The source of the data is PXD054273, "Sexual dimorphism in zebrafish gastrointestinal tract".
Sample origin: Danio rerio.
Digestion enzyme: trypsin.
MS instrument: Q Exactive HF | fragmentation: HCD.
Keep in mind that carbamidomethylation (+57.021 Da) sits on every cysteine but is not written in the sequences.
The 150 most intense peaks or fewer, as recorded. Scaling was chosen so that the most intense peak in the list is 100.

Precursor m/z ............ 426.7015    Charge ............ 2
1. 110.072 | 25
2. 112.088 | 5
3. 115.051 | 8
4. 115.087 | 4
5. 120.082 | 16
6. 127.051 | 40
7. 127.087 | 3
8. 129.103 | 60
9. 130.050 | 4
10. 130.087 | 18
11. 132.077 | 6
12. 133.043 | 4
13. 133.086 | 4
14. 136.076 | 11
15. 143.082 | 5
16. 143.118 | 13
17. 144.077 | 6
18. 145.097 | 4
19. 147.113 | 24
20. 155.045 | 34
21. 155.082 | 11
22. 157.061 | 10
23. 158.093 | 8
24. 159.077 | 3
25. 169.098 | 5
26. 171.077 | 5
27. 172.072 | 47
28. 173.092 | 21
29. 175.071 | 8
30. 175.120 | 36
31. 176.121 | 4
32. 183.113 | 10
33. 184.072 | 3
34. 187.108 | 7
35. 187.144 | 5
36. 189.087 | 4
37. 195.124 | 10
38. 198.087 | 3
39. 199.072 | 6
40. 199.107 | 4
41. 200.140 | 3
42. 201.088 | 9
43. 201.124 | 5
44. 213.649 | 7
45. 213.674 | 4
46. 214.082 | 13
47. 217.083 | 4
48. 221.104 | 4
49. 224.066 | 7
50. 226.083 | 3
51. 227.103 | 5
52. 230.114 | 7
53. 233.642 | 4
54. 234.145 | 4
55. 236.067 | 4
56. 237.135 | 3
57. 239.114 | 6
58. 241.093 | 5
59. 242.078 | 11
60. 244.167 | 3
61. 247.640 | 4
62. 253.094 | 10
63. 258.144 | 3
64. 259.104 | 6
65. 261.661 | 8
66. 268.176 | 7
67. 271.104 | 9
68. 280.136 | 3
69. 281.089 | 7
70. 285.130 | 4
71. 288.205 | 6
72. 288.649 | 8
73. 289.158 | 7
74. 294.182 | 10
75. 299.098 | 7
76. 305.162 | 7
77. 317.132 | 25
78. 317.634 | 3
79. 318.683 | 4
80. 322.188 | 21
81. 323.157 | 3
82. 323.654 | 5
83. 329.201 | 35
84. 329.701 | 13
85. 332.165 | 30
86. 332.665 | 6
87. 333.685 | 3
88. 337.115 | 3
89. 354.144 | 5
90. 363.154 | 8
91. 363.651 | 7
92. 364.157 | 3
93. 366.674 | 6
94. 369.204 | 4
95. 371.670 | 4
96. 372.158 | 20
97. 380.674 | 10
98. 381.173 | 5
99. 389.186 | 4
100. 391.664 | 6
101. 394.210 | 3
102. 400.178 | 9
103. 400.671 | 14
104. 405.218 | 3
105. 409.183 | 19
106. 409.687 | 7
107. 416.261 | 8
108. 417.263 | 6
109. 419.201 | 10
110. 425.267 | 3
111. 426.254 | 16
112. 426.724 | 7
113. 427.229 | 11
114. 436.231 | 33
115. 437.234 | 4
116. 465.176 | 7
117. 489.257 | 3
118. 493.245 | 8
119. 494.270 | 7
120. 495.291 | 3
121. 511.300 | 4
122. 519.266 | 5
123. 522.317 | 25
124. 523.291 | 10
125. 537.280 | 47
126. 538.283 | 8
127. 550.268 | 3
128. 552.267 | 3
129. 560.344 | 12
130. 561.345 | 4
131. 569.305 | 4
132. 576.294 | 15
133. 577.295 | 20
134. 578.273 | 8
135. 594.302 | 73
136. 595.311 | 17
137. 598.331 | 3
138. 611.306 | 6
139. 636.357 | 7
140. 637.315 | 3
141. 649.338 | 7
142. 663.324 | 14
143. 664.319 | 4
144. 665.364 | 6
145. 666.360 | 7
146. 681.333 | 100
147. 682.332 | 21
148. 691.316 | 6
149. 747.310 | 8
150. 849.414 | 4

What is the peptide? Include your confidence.
GNSGTNFR (confidence 99%)

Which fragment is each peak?
112.09 imm. R-17, 120.08 imm. F, 144.08 a2, 155.05 b2-17, 158.09 y1-17, 159.08 internal GT, 172.07 b2, 175.12 y1, 176.12 y1 iso1, 241.09 b3-18, 242.08 b3-17, 259.10 b3, 288.65 y5-18^2, 299.10 b4-17, 305.16 y2-17, 322.19 y2, 332.17 y6-18^2, 332.67 y6-18^2 iso1, 389.19 y7-18^2, 419.20 y3-17, 436.23 y3, 437.23 y3 iso1, 519.27 y4-18, 537.28 y4, 538.28 y4 iso1, 576.29 y5-18, 594.30 y5, 595.31 y5 iso1, 663.32 y6-18, 681.33 y6, 682.33 y6 iso1